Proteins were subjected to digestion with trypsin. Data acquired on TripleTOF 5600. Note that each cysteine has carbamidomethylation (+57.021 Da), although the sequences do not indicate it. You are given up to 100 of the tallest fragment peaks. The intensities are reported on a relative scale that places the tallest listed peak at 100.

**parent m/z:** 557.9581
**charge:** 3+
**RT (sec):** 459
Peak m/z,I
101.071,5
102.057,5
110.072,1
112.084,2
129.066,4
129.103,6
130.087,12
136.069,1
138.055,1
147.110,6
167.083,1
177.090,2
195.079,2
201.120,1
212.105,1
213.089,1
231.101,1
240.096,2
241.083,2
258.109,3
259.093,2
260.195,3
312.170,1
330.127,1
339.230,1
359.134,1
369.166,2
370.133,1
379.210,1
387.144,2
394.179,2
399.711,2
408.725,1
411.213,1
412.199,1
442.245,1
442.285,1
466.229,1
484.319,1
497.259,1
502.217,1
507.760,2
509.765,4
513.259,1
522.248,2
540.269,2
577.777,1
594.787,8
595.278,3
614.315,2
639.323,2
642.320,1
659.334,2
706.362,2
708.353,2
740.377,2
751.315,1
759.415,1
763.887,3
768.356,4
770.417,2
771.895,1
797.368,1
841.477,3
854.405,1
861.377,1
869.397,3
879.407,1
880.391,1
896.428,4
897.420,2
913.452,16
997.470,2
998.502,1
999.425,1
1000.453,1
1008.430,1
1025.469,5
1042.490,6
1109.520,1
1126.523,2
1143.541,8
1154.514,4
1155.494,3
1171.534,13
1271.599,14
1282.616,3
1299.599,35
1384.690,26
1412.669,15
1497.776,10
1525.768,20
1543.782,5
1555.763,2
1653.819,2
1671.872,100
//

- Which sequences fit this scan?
  GAEEVRRDEEQLLK - almost certain, 99%

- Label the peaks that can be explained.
  y1: 147.110
y2: 260.195
y6: 759.415
y12: 1543.782
b2: 129.066
b3: 258.109
b4: 387.144
b6: 642.320
b7 2+: 399.711
b8: 913.452
b9: 1042.490
b10: 1171.534
b11: 1299.599
b12: 1412.669
b13: 1525.768
y1-H2O: 129.103
y1-NH3: 130.087
y4-NH3: 484.319
y12-NH3 2+: 763.887
b3-H2O: 240.096
b8-NH3: 896.428
b9-NH3: 1025.469
b10-NH3: 1154.514
a2: 101.071
a10: 1143.541
a11: 1271.599
precursor: 1671.872
int(AEE): 330.127

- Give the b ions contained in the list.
  b2, b3, b4, b6, b7, b8, b9, b10, b11, b12 and b13.